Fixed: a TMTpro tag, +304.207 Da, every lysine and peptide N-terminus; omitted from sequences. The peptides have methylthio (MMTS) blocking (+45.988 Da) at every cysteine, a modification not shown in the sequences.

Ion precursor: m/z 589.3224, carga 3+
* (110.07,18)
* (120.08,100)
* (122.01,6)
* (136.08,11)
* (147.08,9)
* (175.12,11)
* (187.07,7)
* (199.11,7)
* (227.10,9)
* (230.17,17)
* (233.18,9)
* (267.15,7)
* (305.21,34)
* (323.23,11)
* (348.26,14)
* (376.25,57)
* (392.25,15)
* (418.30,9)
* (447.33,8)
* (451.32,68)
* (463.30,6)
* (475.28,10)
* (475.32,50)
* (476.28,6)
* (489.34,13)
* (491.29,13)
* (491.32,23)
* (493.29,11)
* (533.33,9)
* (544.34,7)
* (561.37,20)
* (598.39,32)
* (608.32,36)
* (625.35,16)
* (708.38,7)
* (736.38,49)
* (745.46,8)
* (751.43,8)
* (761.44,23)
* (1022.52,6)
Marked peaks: 120.08 imm(F) | 187.07 int(GE) | 305.21 intact tag | 392.25 b(1) | 451.32 y(1) | 475.28 b(2)-H2O | 493.29 b(2) | 598.39 y(2) | 608.32 b(3) | 708.38 a(4) | 736.38 b(4) | 745.46 y(3)
Candidate: STDQVGEFFK
Match probability: 99%
Formula: C68[13C]14H126N14[15N]4O24
Calculated monoisotopic mass: 1764.9543 Da
Mass error: -5.1 ppm
Matched intensity: 48%
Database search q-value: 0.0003
Protein match: TATA-binding protein-associated factor 2N (TAF15, Q92804)
Residues: 246-255
Observed mass: 1764.945 Da
Termini: one end was not made by the enzyme
Order not shown by the fragments: V5-E7

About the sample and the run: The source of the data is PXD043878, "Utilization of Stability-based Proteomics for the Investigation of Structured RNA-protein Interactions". Sample source (organism): Homo sapiens. Experimental condition: strain: LNCaP; material: nuclear lysate. Digestion of the proteins employed trypsin. Acquisition: HCD on Orbitrap Exploris 480.